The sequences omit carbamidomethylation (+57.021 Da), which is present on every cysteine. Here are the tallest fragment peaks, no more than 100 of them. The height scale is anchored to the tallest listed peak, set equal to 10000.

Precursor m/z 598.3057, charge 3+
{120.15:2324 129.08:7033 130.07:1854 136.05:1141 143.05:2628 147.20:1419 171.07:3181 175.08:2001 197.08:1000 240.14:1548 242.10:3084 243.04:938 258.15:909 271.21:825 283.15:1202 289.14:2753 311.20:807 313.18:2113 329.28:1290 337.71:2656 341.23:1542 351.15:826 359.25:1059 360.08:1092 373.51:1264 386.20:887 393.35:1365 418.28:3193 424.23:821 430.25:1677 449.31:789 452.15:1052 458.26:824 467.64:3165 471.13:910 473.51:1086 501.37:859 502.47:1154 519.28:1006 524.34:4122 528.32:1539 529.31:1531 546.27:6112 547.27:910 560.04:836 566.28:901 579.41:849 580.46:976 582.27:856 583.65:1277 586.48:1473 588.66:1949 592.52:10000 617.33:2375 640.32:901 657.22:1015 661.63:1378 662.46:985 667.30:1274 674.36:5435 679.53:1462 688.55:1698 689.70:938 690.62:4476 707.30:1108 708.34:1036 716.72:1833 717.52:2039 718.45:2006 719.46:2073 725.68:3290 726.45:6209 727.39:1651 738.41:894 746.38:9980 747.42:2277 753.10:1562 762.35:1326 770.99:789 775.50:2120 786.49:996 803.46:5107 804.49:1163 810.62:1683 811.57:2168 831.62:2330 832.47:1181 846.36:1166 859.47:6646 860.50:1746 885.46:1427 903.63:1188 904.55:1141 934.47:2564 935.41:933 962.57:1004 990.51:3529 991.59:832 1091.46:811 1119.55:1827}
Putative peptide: IRAFEELMEKQENR 99%
Mods: none
Elemental formula: C76H125N23O25S
Precursor mass error: +0.8 ppm
Matched intensity: 46%
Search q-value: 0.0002
Source protein: Energy-dependent translational throttle protein EttA (ettA, A0A147J373)
Observed mass: 1791.895 Da
Order not fixed by the main ion series: I1-R2, F4-E5
Interpreted peaks: 592.52 prec-H2O^3, 746.38 b6, 859.47 b7, 546.27 y4, 674.36 y5, 803.46 y6, 524.34 y8^2, 990.51 b8, 418.28 y3, 171.07 b3^2, 467.64 y7^2, 242.10 a2, 289.14 y2, 934.47 y7, 617.33 b5, 120.15 imm(F), 747.42 b6 iso1, 175.08 y1, 1119.55 b9, 860.50 b7 iso1, 688.55 b11^2, 430.25 b7^2, 753.10 b12^2, 341.23 b3, 762.35 y12^2, 804.49 y6 iso1, 935.41 y7 iso1, 547.27 y4 iso1, 991.59 b8 iso1

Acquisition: Organisms in this study: Rhizobium sp. Leaf68 and Sphingomonas sp. Leaf257. Digestion: trypsin. Instrument: Orbitrap Fusion; fragmentation: HCD. Fragment tolerance: 0.5 m/z.